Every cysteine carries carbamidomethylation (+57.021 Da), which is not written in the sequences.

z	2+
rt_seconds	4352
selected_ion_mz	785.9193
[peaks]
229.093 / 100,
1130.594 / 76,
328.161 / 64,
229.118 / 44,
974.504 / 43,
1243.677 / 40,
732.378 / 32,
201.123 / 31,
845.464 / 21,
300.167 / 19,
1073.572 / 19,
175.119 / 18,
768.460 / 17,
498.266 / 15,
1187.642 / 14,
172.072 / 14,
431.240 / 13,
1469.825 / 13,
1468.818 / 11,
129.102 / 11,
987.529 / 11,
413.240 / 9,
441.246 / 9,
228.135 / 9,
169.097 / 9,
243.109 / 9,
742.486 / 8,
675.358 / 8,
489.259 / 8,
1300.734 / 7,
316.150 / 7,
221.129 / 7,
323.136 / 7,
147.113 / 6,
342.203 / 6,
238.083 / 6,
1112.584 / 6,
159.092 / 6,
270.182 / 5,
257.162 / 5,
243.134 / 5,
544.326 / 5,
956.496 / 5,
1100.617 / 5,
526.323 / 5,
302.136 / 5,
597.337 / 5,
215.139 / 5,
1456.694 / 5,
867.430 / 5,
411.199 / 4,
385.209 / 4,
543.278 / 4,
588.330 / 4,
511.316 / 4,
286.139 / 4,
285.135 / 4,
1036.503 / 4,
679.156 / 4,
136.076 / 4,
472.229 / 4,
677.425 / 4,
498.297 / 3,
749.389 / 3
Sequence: [Carbamyl]-GAGVIGVELGSVWQR (99%)
Monoisotopic mass: 1569.8263 Da
Share of listed intensity explained: 72%
Source protein: Dihydrolipoyl dehydrogenase, mitochondrial (DLD, P09622)
Protein positions: 220-234
Taxon: Homo sapiens
Residues whose order the peaks leave open: G1-A2, W13-Q14
Explained peaks:
* 159.092 = Imm-W
* 172.072 = b2
* 175.119 = y1
* 201.123 = int(VE-CO)
* 215.139 = int(EL-CO)
* 228.135 = int(AGV)
* 229.093 = b3
* 229.118 = int(VE)
* 243.134 = int(EL)
* 270.182 = int(GVI)
* 286.139 = int(GVE)
* 300.167 = a4
* 328.161 = b4
* 342.203 = int(VEL)
* 441.246 = b5
* 472.229 = y3-NH3
* 489.259 = y3
* 498.266 = b6
* 588.330 = y4
* 597.337 = b7
* 675.358 = y5
* 732.378 = y6
* 845.464 = y7
* 956.496 = y8-H2O
* 974.504 = y8
* 1073.572 = y9
* 1112.584 = y10-H2O
* 1130.594 = y10
* 1243.677 = y11

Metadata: Taxonomy: Homo sapiens. Experimental condition: clinical group: histologically normal; time: adult; material: CD4+ T cells; extract: basic reversed-phase peptide fractionation; method: basic reversed-phase fractionation, LTQ Orbitrap Elite; fraction: 14. Peptides were fragmented with HCD.